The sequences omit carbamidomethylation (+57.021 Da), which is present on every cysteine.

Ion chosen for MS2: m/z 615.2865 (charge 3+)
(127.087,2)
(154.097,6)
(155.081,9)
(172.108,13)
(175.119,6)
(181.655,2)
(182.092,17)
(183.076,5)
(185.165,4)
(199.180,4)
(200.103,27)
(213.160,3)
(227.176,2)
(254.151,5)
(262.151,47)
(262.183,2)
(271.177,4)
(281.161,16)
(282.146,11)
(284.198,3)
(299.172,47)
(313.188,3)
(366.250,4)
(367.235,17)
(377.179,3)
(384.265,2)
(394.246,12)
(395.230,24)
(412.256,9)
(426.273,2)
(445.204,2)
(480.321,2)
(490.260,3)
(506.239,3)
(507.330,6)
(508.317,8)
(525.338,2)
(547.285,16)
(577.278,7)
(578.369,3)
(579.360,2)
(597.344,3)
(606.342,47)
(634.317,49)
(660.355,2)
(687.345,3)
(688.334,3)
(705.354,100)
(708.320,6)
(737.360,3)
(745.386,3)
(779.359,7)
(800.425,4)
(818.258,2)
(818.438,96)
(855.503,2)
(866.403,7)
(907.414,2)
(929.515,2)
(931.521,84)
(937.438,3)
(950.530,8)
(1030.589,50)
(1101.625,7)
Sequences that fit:
* GLVHSGDAEAQAMAMAER: 0.90
Modifications: none | Chemical formula: C74H122N24O27S2 | Precursor error: +1.3 ppm | Share of listed intensity explained: 5% | Bond coverage: 8 of 17 | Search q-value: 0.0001 | Species: Mycobacterium tuberculosis | Measured neutral mass: 1842.838 Da | Residues whose order the peaks leave open: G1-A8, M15-E17
Peak annotations: 175.12 [y1+] | 445.20 [y8-H2O++] | 506.24 [y4+] | 577.28 [y5+] | 708.32 [y6+] | 737.36 [b8+] | 779.36 [y7+] | 866.40 [b9+] | 907.41 [y8+] | 937.44 [b10+]
Probable second peptide in the scan: QAVILASGLDSR, charge 2, m/z 615.35; its peaks: 200.10 [b2+] | 262.15 [y2+] | 299.17 [b3+] | 377.18 [y3+] | 412.26 [b4+] | 490.26 [y4+] | 525.34 [b5+] | 547.29 [y5+] | 634.32 [y6+] | 705.35 [y7+] | 818.44 [y8+] | 931.52 [y9+] | 1030.59 [y10+] | 1101.63 [y11+]

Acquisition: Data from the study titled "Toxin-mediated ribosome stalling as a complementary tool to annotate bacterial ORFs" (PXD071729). Origin (species): Mycobacterium tuberculosis H37Rv. Cleavage enzyme: trypsin. Instrument of acquisition: Orbitrap Eclipse.